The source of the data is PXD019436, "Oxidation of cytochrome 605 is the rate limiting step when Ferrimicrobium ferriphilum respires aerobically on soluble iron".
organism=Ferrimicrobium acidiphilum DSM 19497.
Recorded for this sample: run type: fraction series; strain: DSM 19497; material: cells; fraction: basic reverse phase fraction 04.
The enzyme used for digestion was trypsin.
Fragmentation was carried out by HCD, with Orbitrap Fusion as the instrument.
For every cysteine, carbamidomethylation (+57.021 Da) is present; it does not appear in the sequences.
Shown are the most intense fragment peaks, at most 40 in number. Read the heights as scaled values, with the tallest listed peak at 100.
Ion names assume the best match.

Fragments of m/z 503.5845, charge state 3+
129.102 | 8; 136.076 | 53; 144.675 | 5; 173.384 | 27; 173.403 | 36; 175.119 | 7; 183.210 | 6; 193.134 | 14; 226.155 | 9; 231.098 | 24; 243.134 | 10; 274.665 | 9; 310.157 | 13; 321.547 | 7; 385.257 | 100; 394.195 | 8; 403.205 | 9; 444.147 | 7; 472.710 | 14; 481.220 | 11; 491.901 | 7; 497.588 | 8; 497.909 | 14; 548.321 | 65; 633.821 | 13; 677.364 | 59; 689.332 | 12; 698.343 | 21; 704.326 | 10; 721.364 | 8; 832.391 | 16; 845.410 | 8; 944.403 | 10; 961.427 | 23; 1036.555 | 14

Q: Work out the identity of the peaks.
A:
385.257 y3+
548.321 y4+
677.364 y5+
136.076 immonium Y
961.427 b8+
832.391 b7+
472.710 b8-NH3++
497.909 parent-NH3+++
193.134 y3++
481.220 b8++
704.326 b6+
944.403 b8-NH3+
226.155 b2+
274.665 y4++
845.410 y7-NH3+
497.588 parent-H2O+++
175.119 y1+

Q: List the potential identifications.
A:
  PKEEYGQEYPLR (0.99)

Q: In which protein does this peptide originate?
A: SnoaL-like domain protein (FEAC_10700, A0A0D8FV33), residues 142 to 153.

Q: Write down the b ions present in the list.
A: b2, b6, b7 and b8.

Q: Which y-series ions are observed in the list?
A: y1, y3, y4 and y5.